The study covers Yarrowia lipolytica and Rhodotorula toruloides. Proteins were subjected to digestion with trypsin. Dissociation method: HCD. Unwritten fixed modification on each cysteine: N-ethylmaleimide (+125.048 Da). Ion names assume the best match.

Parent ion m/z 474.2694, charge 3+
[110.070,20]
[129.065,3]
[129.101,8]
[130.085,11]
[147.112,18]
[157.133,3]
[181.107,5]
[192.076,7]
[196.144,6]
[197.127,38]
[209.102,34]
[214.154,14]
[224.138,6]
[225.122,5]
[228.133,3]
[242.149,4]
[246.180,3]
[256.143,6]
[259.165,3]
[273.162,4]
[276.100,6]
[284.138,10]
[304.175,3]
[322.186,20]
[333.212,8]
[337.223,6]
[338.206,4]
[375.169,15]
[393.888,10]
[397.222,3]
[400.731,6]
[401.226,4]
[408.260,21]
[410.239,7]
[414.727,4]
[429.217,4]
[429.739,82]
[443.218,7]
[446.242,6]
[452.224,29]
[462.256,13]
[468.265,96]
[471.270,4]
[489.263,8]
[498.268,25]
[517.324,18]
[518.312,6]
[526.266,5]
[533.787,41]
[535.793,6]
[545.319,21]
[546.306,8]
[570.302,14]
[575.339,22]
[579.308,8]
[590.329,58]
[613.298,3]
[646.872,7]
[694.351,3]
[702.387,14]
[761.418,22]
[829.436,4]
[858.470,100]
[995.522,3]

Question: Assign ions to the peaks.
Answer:
110.070 → immonium H
129.101 → y1-H2O
130.085 → y1-NH3
147.112 → y1
181.107 → int(AH-CO)
209.102 → int(AH)
214.154 → a2
224.138 → b2-H2O
225.122 → b2-NH3
242.149 → b2
246.180 → y2
256.143 → int(PW-CO)
273.162 → b5-H2O++
284.138 → int(PW)
322.186 → int(LAH)
333.212 → y3
337.223 → b3-H2O
338.206 → b3-NH3
393.888 → y10+++
397.222 → int(PWL)
408.260 → b4-H2O
414.727 → b7-H2O++
429.739 → y7++
462.256 → y4
468.265 → p-H2O+++
471.270 → b8-H2O++
489.263 → y8-H2O++
498.268 → y8++
526.266 → int(PWLE)
533.787 → y9++
535.793 → b9-H2O++
545.319 → b5-H2O
546.306 → b5-NH3
575.339 → y5
579.308 → b10-H2O++
590.329 → y10++
613.298 → int(PWLES)
646.872 → y11++
761.418 → y6
829.436 → b7-NH3
858.470 → y7
995.522 → y8

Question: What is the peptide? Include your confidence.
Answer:
1. QLLAHPWLESVK (prob. 0.99)